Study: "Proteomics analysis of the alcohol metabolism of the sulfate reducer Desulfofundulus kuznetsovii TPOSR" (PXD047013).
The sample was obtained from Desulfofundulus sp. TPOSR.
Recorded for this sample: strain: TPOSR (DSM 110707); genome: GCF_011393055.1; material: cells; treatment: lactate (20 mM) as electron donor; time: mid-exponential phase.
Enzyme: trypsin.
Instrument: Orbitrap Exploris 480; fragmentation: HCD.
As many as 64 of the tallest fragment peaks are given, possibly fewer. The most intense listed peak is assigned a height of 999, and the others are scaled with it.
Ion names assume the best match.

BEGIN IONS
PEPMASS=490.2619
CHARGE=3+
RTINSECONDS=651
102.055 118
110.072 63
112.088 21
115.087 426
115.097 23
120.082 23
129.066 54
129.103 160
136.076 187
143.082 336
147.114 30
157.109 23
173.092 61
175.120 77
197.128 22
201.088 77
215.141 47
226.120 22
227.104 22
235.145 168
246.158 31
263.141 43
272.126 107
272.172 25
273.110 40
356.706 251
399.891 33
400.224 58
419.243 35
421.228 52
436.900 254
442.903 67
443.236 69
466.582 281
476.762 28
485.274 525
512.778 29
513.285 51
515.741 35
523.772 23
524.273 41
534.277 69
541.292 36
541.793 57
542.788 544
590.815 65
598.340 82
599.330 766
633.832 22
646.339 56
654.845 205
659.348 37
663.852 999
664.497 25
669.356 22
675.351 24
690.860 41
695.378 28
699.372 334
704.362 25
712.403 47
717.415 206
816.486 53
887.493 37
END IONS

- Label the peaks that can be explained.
  102.06 imm. E, 110.07 imm. H, 112.09 imm. R-NH3, 115.09 a2, 120.08 imm. F, 143.08 b2, 157.11 y1-H2O, 173.09 internal AE-CO, 175.12 y1, 201.09 internal AE, 272.13 b3, 272.17 y2, 356.71 y5(2+), 399.89 y9(3+), 419.24 y3, 476.76 y7-NH3(2+), 485.27 y7(2+), 534.28 y8-NH3(2+), 542.79 y8(2+), 590.82 y9-NH3(2+), 599.33 y9(2+), 654.85 y10-H2O(2+), 663.85 y10(2+), 690.86 y11-NH3(2+), 695.38 y5-NH3, 699.37 y11(2+), 712.40 y5

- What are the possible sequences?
  AAEIDRTHRFPR 0.90